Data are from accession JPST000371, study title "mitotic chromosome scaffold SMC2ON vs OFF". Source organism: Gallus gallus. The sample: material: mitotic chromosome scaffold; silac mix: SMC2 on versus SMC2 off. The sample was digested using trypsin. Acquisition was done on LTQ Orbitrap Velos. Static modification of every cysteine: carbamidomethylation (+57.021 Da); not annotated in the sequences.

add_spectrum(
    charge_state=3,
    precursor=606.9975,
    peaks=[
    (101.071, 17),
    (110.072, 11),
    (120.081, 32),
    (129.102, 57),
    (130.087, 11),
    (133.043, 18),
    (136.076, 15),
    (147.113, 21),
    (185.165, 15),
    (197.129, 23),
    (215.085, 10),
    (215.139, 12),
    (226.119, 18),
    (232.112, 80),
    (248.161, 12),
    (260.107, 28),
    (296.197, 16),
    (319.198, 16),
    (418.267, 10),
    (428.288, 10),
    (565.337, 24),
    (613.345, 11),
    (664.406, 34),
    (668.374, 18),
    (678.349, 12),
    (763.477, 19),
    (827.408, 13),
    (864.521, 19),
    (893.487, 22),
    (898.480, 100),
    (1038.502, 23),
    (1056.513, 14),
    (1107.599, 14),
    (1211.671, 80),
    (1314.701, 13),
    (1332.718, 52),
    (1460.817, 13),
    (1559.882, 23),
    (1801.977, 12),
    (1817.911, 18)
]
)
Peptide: CVVKPQDQTVVFVATK
P(correct): 99%
Modifications: only the fixed ones
Elemental formula: C81H135N21O24S
Calculated mass: 1817.9710 Da
Share of listed intensity explained: 60%
Bonds covered: 13 of 15
Protein: ATP-dependent RNA helicase DDX54 (DDX54, A0A8V0ZFN9)
Neutral mass: 1817.971 Da
Residues the ladder does not order: C1-V2, P5-Q6
Assigned peaks: {"147.11": "y1", "248.16": "y2", "319.20": "y3", "418.27": "y4", "565.34": "y5", "664.41": "y6", "763.48": "y7", "864.52": "y8", "1107.60": "y10", "1332.72": "y12", "1460.82": "y13", "1559.88": "y14", "260.11": "b2", "827.41": "b7", "1056.51": "b9", "129.10": "y1-H2O", "130.09": "y1-NH3", "1314.70": "y12-H2O", "1038.50": "b9-H2O", "133.04": "a1", "232.11": "a2", "226.12": "int PQ", "101.07": "Q immonium", "120.08": "F immonium"}